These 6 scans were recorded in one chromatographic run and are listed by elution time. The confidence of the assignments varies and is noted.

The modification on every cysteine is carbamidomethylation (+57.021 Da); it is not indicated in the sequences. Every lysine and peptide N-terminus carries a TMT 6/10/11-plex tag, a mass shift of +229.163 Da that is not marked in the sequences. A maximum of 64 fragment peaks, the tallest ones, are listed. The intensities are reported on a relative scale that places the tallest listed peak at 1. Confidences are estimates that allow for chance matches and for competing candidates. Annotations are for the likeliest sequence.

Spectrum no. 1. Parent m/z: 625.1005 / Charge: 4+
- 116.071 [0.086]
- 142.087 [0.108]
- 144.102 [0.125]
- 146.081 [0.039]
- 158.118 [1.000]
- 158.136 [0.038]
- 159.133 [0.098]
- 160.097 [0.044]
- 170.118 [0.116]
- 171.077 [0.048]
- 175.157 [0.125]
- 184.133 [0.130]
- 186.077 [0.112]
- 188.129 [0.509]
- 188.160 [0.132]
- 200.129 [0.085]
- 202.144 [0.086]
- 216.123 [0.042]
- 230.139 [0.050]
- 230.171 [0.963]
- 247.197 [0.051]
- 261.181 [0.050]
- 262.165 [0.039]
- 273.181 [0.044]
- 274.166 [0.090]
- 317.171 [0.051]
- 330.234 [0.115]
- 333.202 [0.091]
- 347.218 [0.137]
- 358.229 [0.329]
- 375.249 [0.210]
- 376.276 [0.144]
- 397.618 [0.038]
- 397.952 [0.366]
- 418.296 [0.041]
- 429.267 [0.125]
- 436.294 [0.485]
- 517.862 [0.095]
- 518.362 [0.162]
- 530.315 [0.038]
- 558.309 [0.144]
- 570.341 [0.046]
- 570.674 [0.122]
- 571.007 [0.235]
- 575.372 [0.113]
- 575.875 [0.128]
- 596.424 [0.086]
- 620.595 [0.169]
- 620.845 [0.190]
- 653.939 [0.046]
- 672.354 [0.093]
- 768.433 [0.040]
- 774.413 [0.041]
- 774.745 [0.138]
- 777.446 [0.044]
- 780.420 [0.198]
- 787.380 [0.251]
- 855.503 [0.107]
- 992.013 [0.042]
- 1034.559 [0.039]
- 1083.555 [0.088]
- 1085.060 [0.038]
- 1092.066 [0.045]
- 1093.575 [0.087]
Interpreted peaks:
cleaved tag 230.171
a1 330.234
b1 358.229
y1 376.276
y4³⁺ 397.952
b2 429.267
y5³⁺ 436.294
a3 530.315
b3 558.309
y9³⁺ 570.674
y9³⁺+i 571.007
y4²⁺ 596.424
precursor-NH3⁴⁺ 620.595
precursor-NH3⁴⁺+i 620.845
y5²⁺ 653.939
b4 672.354
b5 787.380
y9²⁺ 855.503
y12²⁺ 1034.559
Best hit: QAENDSSNDDKTKK with an M+1 precursor (99%)
Calculated mass: 2495.3639 Da | Explained intensity: 44% | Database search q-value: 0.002 | Measured neutral mass: 2496.373 Da (M+1 peak)

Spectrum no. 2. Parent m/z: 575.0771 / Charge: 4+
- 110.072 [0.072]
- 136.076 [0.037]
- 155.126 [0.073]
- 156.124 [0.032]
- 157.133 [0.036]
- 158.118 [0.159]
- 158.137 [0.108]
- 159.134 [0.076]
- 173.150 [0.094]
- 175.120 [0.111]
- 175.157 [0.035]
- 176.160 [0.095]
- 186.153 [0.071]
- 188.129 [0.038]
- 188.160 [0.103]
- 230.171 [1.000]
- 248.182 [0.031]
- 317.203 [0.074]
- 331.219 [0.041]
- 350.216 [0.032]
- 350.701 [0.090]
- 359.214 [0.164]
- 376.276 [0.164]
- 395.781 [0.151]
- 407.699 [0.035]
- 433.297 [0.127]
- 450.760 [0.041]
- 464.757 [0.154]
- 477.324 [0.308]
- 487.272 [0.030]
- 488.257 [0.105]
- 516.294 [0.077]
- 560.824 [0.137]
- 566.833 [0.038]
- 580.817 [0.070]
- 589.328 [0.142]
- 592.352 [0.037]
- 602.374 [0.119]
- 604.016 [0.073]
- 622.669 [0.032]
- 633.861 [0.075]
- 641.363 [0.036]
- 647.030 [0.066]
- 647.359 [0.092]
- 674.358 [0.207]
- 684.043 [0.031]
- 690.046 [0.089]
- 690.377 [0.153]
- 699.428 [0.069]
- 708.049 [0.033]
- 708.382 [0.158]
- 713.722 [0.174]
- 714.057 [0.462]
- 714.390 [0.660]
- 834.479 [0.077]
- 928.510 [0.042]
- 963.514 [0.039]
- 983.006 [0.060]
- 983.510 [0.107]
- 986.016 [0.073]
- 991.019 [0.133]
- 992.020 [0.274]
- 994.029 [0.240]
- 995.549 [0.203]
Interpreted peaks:
cleaved tag 230.171
a1 331.219
b1 359.214
y1 376.276
y3²⁺ 395.781
y2 433.297
b2 488.257
b5²⁺ 516.294
y5-NH3²⁺ 560.824
b6²⁺ 580.817
y9³⁺ 604.016
y6²⁺ 633.861
y10³⁺ 647.030
y10³⁺+i 647.359
Best hit: EEGKEEW[+31.9898]EKGK (85%); or other (15%)
Calculated mass: 2296.2722 Da | Explained intensity: 29% | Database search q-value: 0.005 | Measured neutral mass: 2296.279 Da

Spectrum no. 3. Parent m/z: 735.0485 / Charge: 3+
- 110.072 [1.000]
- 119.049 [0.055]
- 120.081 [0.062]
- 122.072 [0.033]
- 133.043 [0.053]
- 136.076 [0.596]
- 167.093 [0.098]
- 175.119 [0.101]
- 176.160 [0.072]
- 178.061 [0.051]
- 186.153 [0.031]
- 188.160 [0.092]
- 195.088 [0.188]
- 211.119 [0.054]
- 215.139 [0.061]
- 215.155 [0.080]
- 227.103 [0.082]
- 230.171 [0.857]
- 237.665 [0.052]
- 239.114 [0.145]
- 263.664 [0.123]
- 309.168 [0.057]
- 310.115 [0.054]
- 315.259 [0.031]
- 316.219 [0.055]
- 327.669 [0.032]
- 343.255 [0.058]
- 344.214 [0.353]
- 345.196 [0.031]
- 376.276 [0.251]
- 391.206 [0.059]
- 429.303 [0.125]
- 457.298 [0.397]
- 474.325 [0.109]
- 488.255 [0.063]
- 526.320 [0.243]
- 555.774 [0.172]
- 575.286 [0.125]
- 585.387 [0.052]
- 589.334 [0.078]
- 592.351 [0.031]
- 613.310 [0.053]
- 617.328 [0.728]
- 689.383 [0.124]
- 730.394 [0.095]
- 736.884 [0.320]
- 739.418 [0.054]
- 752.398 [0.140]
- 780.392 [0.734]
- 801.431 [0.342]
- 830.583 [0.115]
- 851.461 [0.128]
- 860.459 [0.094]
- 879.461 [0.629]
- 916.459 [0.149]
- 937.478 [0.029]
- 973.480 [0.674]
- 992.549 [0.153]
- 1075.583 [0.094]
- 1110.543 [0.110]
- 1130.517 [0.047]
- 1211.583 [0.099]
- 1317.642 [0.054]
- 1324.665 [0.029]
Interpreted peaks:
imm. H 110.072
imm. C(cam) 133.043
imm. Y 136.076
internal-HG-CO 167.093
internal-HG 195.088
internal-TH-CO 211.119
internal-IT 215.139
cleaved tag 230.171
internal-TH 239.114
internal-HGD 310.115
a1 316.219
b1 344.214
a2 429.303
b2 457.298
internal-AKD[-18.0106] 526.320
y8²⁺ 555.774
a3 589.334
b3 617.328
y4 730.394
a4 752.398
b4 780.392
y5 801.431
a5 851.461
b5 879.461
y6 916.459
y7 973.480
b6 992.549
b7-H2O 1075.583
y8 1110.543
y9 1211.583
y10 1324.665
Best hit: NICYVITHGDAKD[-18.0106]QE (80%); or NICYVITHGDAKDQE[-18.0106] (5%); or other (15%)
Measured neutral mass: 2202.124 Da

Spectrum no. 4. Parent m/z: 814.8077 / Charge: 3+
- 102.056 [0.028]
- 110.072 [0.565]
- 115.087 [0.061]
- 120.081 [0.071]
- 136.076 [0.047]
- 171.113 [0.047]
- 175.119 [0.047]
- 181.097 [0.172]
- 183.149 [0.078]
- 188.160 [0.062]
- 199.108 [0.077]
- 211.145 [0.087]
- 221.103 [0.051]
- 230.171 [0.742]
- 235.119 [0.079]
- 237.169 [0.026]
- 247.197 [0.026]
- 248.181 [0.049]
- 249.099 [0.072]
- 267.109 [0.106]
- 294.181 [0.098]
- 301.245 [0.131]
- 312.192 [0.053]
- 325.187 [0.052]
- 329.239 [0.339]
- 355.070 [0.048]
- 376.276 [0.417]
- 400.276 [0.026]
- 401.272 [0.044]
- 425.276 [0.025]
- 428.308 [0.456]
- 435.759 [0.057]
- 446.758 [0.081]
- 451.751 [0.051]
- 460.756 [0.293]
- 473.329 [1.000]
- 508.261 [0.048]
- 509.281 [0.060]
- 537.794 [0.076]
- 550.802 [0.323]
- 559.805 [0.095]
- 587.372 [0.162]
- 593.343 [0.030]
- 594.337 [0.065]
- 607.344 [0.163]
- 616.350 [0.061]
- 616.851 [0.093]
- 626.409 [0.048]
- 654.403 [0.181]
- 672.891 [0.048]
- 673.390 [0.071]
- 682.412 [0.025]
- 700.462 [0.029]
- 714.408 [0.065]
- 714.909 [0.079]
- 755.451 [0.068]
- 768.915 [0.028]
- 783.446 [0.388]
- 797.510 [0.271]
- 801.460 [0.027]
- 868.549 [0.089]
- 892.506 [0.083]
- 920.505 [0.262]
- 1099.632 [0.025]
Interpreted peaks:
imm. E 102.056
imm. H 110.072
internal-PT-CO 171.113
internal-PT-H2O 181.097
internal-PL-CO 183.149
internal-PT 199.108
internal-PL 211.145
cleaved tag 230.171
internal-HP 235.119
y2²⁺ 237.169
internal-PTL-H2O 294.181
a1 301.245
internal-PTL 312.192
internal-PLN 325.187
b1 329.239
y1 376.276
b2 400.276
internal-PTLL 425.276
b6-H2O²⁺ 451.751
b6²⁺ 460.756
y2 473.329
b7²⁺ 509.281
b8-H2O²⁺ 550.802
b8²⁺ 559.805
y3 587.372
b9-H2O²⁺ 607.344
b9²⁺ 616.350
b9²⁺+i 616.851
b10²⁺ 672.891
b10²⁺+i 673.390
y4 700.462
b11-H2O²⁺ 714.408
b11-H2O²⁺+i 714.909
a5 755.451
b5 783.446
y5 797.510
y6 868.549
a6 892.506
b6 920.505
Best hit: VAPE[+14.0157]E[+14.0157]HPTLLTEAPLNPK (90%)
Calculated mass: 2441.3936 Da | Explained intensity: 79% | Measured neutral mass: 2441.401 Da

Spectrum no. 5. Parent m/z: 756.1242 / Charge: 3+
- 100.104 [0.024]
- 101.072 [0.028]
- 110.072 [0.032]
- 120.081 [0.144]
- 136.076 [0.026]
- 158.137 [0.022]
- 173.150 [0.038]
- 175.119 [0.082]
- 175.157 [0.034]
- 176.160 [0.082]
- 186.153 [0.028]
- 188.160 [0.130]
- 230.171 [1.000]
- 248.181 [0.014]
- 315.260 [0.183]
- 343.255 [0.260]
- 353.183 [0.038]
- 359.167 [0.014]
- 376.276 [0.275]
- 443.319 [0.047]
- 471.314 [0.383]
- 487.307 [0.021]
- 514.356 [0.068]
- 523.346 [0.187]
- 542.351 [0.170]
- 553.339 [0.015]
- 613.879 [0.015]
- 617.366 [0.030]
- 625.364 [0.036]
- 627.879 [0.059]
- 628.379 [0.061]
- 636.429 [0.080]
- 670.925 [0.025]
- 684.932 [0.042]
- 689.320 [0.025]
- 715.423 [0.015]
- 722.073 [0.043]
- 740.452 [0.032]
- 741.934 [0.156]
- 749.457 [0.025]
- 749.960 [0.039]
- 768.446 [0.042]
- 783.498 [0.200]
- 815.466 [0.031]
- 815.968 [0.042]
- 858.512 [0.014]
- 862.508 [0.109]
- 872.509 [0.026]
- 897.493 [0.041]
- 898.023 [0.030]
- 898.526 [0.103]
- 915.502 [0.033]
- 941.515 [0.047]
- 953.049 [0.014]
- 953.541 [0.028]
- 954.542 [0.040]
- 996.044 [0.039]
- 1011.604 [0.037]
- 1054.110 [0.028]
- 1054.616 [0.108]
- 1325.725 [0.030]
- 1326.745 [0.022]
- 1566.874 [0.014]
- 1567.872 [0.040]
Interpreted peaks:
imm. Q 101.072
imm. F 120.081
cleaved tag 230.171
a1 315.260
b1 343.255
y1 376.276
a2 443.319
b2 471.314
internal-EK 487.307
a3 514.356
y2 523.346
b3 542.351
b7²⁺ 627.879
b7²⁺+i 628.379
y3 636.429
y7²⁺ 684.932
internal-EKLD 715.423
y8-H2O²⁺ 740.452
b9²⁺ 741.934
y8²⁺ 749.457
y8²⁺+i 749.960
b5 768.446
y4 783.498
b10²⁺ 815.466
b10²⁺+i 815.968
y10²⁺ 862.508
b6 897.493
y11²⁺ 898.023
y5 898.526
internal-PEEKLD 941.515
y12-H2O²⁺ 953.049
y12-NH3²⁺ 953.541
y6 1011.604
Best hit: LQAPEEKLDFLFK with an M+1 precursor (99%)
Calculated mass: 2264.3389 Da | Explained intensity: 78% | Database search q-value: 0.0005 | Measured neutral mass: 2265.351 Da (M+1 peak)

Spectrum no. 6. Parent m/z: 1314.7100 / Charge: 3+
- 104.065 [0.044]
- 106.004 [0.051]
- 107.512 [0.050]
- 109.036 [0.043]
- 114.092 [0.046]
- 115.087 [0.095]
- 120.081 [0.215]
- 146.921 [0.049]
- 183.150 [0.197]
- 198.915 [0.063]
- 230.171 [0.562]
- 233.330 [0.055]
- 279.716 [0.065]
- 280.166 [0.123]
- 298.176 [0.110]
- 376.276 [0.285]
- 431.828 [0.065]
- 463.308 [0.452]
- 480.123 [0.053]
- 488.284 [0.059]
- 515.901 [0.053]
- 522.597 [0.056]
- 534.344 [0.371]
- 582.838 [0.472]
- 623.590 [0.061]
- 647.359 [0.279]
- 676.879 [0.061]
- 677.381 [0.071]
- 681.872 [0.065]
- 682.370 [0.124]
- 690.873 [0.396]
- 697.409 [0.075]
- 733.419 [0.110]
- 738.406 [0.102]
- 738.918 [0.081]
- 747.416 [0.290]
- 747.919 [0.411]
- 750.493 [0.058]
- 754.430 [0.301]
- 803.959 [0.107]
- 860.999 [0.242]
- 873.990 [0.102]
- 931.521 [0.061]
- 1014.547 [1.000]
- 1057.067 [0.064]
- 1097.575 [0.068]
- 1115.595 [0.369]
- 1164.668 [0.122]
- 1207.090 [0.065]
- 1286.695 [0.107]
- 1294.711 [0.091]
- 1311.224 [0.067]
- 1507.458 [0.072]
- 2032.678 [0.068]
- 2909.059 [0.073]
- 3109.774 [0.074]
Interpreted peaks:
imm. F 120.081
cleaved tag 230.171
internal-PLS-H2O 280.166
internal-PLS 298.176
y1 376.276
y2 463.308
y3 534.344
b6²⁺ 582.838
b7²⁺ 647.359
b8-H2O²⁺ 681.872
b8-H2O²⁺+i 682.370
b8²⁺ 690.873
y4 697.409
b9-H2O²⁺ 738.406
b9²⁺ 747.416
b9²⁺+i 747.919
b2 750.493
y5 754.430
b10²⁺ 803.959
y7 1014.547
y8-H2O 1097.575
y8 1115.595
b6 1164.668
Best hit: YKGELDESLLRGGVSM[+15.9949]PLSFAVTPYGYASK with an M+3 precursor (80%); or YKGELDESLLRGGVSMP[+15.9949]LSFAVTPYGYASK with an M+3 precursor (10%)
Measured neutral mass: 3941.108 Da (M+3 peak)

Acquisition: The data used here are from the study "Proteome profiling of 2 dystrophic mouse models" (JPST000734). The sample was obtained from Mus musculus. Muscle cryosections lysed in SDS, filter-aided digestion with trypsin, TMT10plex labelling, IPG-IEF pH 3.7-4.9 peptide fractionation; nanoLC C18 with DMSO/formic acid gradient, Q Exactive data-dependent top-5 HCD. Experimental condition: strain: C57BL/6 background; material: tibialis anterior muscle; health: mixed: healthy and Duchenne muscular dystrophy models; time: 80 weeks of age; multiplexed genotypes: wild type, mdx, mdx52 (3 mice each); fraction: IEF fraction 64. For digestion, trypsin was used. The measurements used Q Exactive as the mass spectrometer and HCD for fragmentation.